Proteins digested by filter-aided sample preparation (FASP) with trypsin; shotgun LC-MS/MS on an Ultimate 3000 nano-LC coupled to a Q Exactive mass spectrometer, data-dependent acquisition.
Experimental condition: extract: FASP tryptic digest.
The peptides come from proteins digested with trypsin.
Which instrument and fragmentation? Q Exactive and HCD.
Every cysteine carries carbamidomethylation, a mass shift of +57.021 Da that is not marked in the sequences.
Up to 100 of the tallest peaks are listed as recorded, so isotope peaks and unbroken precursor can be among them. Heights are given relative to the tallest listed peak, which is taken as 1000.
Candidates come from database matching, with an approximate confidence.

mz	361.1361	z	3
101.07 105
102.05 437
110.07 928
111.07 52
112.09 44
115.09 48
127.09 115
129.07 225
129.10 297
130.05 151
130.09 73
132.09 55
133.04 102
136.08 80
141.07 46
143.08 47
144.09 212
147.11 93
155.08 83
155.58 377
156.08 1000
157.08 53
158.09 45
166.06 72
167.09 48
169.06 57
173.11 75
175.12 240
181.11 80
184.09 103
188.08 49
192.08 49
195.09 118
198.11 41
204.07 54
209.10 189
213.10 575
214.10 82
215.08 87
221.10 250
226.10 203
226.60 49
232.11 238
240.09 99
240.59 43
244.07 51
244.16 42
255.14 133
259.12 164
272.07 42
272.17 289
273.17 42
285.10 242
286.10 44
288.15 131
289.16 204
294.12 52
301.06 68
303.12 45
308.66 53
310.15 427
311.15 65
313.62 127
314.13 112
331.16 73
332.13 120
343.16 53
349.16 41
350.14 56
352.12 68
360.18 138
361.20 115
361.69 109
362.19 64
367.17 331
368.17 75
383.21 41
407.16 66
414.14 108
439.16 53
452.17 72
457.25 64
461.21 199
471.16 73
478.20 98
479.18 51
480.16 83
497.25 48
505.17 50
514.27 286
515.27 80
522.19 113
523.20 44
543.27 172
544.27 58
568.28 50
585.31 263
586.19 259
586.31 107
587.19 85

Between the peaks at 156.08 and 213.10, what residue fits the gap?
That is a gap of 57.02, so it matches glycine (G) (residue mass 57.02).

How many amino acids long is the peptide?
Number of residues: 10.

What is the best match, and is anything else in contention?
M[Oxidation]HEGDEGPGH - 98%

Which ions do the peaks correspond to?
Imm-E (102.05) | Imm-H (110.07) | Imm-H isotope (111.07) | y3^2+ (155.58) | y1 (156.08) | y1 isotope (157.08) | y4^2+ (184.09) | y2-H2O (195.09) | y2 (213.10) | y2 isotope (214.10) | b2-CH4SO (221.10) | b2 (285.10) | b2 isotope (286.10) | y3 (310.15) | y3 isotope (311.15) | y4-H2O (349.16) | b3-CH4SO (350.14) | y4 (367.17) | y4 isotope (368.17) | b4-CH4SO (407.16) | b3 (414.14) | internal-HEGD (439.16) | b4 (471.16) | y5-H2O (478.20) | b5-CH4SO (522.19) | b5-CH4SO isotope (523.20) | b5 (586.19) | b5 isotope (587.19)

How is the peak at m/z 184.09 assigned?
The m/z 184.09 peak is y4^2+, meaning the last 4 residues (GPGH), charge 2+.